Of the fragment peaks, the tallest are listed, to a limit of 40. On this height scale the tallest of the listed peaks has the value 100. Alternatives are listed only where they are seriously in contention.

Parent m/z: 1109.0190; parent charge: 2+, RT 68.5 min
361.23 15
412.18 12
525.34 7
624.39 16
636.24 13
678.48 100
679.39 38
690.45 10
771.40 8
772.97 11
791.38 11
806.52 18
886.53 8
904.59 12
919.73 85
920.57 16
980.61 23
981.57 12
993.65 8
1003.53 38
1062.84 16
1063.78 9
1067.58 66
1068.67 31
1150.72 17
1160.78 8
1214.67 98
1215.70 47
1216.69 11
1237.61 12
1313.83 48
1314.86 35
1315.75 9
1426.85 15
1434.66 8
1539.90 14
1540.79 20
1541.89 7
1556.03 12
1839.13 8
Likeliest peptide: SYEPGEQIVFSC(pam)QPGYVSR (highly likely, 90%)
PTMs: propionamide on C12
Monoisotopic mass: 2216.0208 Da
Precursor mass error: +1.2 ppm
Matched intensity: 79%
Cleavages seen: 9 of 18
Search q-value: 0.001
Protein: Apolipoprotein H (APOH, A0AC11D625)
Protein positions: 40-58
Taxon: Ovis aries
Measured neutral mass: 2216.023 Da
Fragment assignments:
361.23  y3
525.34  y9-H2O²⁺
678.48  y6
679.39  y6 13C
791.38  b7
806.52  y7
886.53  b8-H2O
904.59  b8
919.73  y16²⁺
980.61  y8
981.57  y8 13C
1003.53  b9
1067.58  y9
1068.67  y9 13C
1150.72  b10
1214.67  y10
1215.70  y10 13C
1237.61  b11
1313.83  y11
1314.86  y11 13C
1426.85  y12
1539.90  b13

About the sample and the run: Source species: Ovis aries. Conditions of this sample: strain: Ile-de-France; material: granulosa cells from preovulatory follicles; fraction: gel band 2. Digested with trypsin. Data acquired on LTQ Orbitrap Velos. Fragment masses are of low resolution, good to about 0.5 m/z.